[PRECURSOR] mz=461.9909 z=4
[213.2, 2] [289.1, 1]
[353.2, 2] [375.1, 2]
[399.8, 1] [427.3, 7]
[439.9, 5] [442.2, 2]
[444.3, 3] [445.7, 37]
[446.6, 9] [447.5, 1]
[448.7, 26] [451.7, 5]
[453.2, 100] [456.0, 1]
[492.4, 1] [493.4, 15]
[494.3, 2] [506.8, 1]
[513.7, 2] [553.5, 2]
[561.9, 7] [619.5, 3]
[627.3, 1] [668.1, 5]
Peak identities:
m/z 451.7: y12 3+
m/z 493.4: b2
m/z 444.3: y4-NH3
m/z 619.5: y11-H2O 2+
m/z 445.7: y12-H2O 3+
m/z 494.3: b2 isotope
Proposed peptide: (+304.21)-STPDQTIVHTGDNR
Posterior probability: 90%
Chemical formula: C70[13C]7H126N22[15N]2O28
Precursor mass error: -0.2 ppm
Bonds covered: 1 of 13
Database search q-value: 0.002
Residues whose order the peaks leave open: S1-T2, P3-R14

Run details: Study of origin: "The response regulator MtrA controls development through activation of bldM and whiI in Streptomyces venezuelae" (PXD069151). organism=Streptomyces venezuelae. The study asks how the response regulator MtrA controls development in Streptomyces venezuelae, whose deletion mutant is bald on R2YE but sporulates on MYM agar. Wild-type and mtrA deletion strains were grown on MYM or R2YE (without glucose) agar and compared by TMT-multiplexed proteomics. Mycelium from 5-day agar colonies lysed (SDS, French press, boiling), methanol/chloroform precipitated, trypsin digested, TMT16plex (12 channels) labelled, pooled, high-pH reversed-phase fractionated, analysed on Orbitrap Eclipse with RTS. Sample details: strain: NRRL B-65442; material: mycelium from agar colonies; time: 5 days; mixed channels: wild type and mtrA deletion, each on MYM agar and R2YE agar; genome: NZ_CP018074.1. The digesting enzyme was trypsin. Measured on Orbitrap Eclipse (CID). Fragment m/z values are accurate only to about 0.5.